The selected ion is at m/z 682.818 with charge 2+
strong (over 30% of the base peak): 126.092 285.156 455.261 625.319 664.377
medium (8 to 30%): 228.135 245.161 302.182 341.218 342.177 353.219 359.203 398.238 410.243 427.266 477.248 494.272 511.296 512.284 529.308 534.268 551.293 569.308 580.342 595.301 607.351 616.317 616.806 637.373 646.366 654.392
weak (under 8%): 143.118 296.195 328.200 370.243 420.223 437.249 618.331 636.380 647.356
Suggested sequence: LNGGLGTSM(+15.99)GC(+57.02)KGP (35%)
Peaks accounted for:
228.14 → b2
285.16 → b3
342.18 → b4
427.27 → a5
437.25 → b5-H2O
455.26 → b5
494.27 → b6-H2O
512.28 → b6

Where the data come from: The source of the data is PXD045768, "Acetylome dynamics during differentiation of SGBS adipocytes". Sample species: Homo sapiens. The proteins underwent trypsin digestion. MS instrument: Q Exactive HF.